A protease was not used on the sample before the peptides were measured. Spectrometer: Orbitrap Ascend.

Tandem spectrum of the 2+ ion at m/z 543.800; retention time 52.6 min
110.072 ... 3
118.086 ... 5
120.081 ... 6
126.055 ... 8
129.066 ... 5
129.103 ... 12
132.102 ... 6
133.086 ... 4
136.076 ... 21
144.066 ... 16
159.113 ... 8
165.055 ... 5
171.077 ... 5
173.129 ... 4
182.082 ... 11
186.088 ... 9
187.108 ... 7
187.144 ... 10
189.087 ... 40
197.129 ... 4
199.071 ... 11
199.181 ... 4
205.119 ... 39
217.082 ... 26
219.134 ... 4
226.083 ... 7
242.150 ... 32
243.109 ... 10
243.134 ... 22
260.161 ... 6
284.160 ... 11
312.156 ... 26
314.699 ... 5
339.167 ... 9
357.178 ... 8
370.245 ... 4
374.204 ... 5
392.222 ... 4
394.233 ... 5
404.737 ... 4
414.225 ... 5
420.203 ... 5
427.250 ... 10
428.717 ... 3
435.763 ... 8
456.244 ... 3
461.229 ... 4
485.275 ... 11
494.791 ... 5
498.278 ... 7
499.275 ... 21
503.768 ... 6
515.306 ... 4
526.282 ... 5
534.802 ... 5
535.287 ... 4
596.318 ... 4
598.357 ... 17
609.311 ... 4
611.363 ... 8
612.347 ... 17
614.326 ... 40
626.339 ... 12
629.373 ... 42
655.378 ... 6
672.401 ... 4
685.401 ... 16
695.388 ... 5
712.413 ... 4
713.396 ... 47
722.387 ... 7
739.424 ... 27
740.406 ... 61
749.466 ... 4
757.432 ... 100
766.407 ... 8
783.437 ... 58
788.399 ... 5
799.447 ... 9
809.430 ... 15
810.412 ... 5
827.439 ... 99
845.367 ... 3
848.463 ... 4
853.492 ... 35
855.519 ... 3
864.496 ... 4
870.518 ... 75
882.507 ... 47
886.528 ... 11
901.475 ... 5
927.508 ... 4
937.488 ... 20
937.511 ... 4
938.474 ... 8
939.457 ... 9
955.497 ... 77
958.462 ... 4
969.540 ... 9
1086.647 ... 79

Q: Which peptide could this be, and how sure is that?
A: DTLQRVNQL - very strong

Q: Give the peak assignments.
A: 132.102 [y1], 189.087 [a2], 199.071 [b2-H2O], 217.082 [b2], 242.150 [y2-H2O], 243.109 [int NQ], 243.134 [y2-NH3], 260.161 [y2], 312.156 [b3-H2O], 357.178 [y3-NH3], 374.204 [y3], 414.225 [b7++], 427.250 [y7-NH3++], 435.763 [y7++], 456.244 [y4-NH3], 498.278 [int QRVN], 535.287 [p-NH3++], 596.318 [b5-H2O], 612.347 [y5-NH3], 614.326 [b5], 629.373 [y5], 685.401 [a6], 695.388 [b6-H2O], 713.396 [b6], 740.406 [y6-NH3], 757.432 [y6], 799.447 [a7], 809.430 [b7-H2O], 810.412 [b7-NH3], 827.439 [b7], 853.492 [y7-NH3], 870.518 [y7], 927.508 [a8], 937.488 [b8-H2O], 938.474 [b8-NH3], 955.497 [b8]

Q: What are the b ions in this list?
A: b2, b5, b6, b7 and b8.

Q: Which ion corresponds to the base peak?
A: Ion: y6. m/z: 757.432. Corresponds to the last 6 residues (QRVNQL), charge 1+.

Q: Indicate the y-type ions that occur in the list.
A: y1, y2, y3, y5, y6 and y7.